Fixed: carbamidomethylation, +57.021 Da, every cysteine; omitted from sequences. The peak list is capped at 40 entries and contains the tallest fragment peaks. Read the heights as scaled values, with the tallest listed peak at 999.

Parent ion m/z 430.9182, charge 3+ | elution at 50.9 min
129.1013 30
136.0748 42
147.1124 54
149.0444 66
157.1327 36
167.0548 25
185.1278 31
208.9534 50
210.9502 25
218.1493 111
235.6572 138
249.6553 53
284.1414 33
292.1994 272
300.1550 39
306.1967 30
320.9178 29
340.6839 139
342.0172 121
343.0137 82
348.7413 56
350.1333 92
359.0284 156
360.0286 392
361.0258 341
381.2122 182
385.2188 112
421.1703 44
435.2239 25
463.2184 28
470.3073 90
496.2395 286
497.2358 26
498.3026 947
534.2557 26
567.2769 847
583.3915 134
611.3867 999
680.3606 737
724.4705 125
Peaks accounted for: y1+ +K = 147.1124, y2+ +A = 218.1493, y3+ +Y = 381.2122, y4+ +D = 496.2395, y5+ +A = 567.2769, y5++ = 284.1414, y6+ +L = 680.3606, y6++ = 340.6839, b3+ +LRD = 385.2188, b4+ +L = 498.3026, b4++ = 249.6553, b5+ +I = 611.3867, b5++ = 306.1967, b6+ +L = 724.4705, y1-H2O+ = 129.1013, a4+ = 470.3073, a5+ = 583.3915, int. LA-CO = 157.1327, int. LA = 185.1278, int. LAD = 300.1550, int. ADY = 350.1333, int. ADYA = 421.1703, int. LADY = 463.2184, imm(Y) = 136.0748
First choice: LRDLILADYAK, probability 99%
Calculated mass: 1289.7343 Da
Explained intensity: 74%
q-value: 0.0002
Species: Schizosaccharomyces pombe
Precursor neutral mass: 1289.733 Da
Stretches of unproven order: L1-D3

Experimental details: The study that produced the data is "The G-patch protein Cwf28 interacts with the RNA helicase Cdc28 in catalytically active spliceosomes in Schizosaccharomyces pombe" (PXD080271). Biological source: Schizosaccharomyces pombe. Sample conditions: strain: h- cwf28-TAP::KanMX4; genotype: Cwf28 C-terminally TAP-tagged; material: tandem affinity purification eluate from cells; treatment: bait: Cwf28-TAP; medium: YE + 5S, 32 °C; extract: tandem affinity purification, tryptic digest. Proteins were digested with trypsin. Precursors were fragmented using HCD; instrument: LTQ Orbitrap Elite.